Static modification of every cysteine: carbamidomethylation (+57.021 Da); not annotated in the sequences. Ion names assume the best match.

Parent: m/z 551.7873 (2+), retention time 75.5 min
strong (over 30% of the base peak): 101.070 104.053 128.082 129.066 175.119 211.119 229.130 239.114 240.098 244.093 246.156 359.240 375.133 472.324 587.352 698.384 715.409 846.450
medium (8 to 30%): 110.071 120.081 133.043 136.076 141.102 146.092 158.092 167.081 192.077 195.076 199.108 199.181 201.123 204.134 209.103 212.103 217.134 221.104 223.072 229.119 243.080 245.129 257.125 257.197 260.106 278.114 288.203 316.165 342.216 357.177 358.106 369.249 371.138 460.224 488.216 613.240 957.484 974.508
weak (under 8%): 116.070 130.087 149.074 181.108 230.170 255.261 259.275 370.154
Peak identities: [(175.119, "y1"), (246.156, "y2"), (359.240, "y3"), (472.324, "y4"), (587.352, "y5"), (715.409, "y6"), (846.450, "y7"), (974.508, "y8"), (257.125, "b2"), (158.092, "y1-NH3"), (342.216, "y3-NH3"), (698.384, "y6-NH3"), (957.484, "y8-NH3"), (239.114, "b2-H2O"), (240.098, "b2-NH3"), (370.154, "b3-H2O"), (371.138, "b3-NH3"), (613.240, "b5-H2O"), (101.070, "a1"), (229.130, "a2"), (201.123, "internal DI-CO"), (229.119, "internal DI"), (244.093, "internal QD"), (260.106, "internal QM"), (357.177, "internal QDI"), (375.133, "internal MQD"), (488.216, "internal MQDI"), (104.053, "imm M")]
Top candidate: QQMQDIIAR - high
Molecular formula: C45H79N15O15S | Precursor mass error: -0.0 ppm | Cleavages seen: 8 of 8

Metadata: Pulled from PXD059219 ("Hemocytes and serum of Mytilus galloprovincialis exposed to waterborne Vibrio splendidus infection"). The sample was prepared from Mytilus galloprovincialis. Recorded for this sample: run type: fraction series; material: hemocytes; tmt mix: 5 control and 5 Vibrio splendidus infected pools; fraction: high pH fraction 1. The proteins underwent trypsin digestion. Tandem mass spectra were obtained on LTQ Orbitrap Elite.